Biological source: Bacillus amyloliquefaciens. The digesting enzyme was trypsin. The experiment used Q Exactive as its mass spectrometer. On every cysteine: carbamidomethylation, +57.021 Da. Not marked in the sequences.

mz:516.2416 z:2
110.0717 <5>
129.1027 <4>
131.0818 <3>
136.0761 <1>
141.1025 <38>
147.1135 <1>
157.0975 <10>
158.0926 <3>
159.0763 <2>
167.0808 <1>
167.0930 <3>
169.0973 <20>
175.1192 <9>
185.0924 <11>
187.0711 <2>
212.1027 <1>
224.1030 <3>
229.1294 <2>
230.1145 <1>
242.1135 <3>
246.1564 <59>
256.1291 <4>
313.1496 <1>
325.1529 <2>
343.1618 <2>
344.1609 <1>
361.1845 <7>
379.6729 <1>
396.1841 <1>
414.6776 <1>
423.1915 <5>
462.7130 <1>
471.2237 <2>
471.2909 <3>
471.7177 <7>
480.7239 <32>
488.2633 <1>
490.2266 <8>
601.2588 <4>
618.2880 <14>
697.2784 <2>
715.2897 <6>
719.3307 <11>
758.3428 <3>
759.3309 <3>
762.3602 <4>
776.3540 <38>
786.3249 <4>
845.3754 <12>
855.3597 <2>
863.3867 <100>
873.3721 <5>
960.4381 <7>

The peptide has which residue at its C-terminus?
Residue: arginine (R).

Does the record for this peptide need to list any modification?
Nope.

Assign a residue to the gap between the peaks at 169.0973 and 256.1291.
Spacing 87.0318 -> serine (S), residue mass 87.0320.

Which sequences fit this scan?
APSGTQEDAR (confidence 99%)

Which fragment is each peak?
863.3867 y8, 246.1564 y2, 776.3540 y7, 141.1025 a2, 480.7239 y9 2+, 169.0973 b2, 618.2880 y5, 845.3754 y8-H2O, 719.3307 y6, 185.0924 int PS, 157.0975 int PS-CO, 175.1192 y1, 490.2266 y4, 471.7177 y9-H2O 2+, 960.4381 y9, 361.1845 y3, 423.1915 y8-H2O 2+, 256.1291 b3, 601.2588 y5-NH3, 786.3249 b8, 242.1135 int PSG, 158.0926 y1-NH3, 224.1030 int PSG-H2O, 131.0818 int GT-CO, 758.3428 y7-H2O, 759.3309 y7-NH3, 159.0763 int GT, 343.1618 int PSGT, 229.1294 y2-NH3, 187.0711 int DA, 471.2237 int PSGTQ, 230.1145 int TQ, 379.6729 y7-H2O 2+, 344.1609 y3-NH3, 167.0808 int PS-H2O, 313.1496 b4, 396.1841 b5-H2O, 212.1027 int TQ-H2O

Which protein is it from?
Pectate lyase (pel, B5LZ75), residues 122 to 131; number of other genes with the same peptide: 2.

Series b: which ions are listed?
b2, b3, b4 and b8.

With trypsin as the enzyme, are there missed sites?
Count: 0.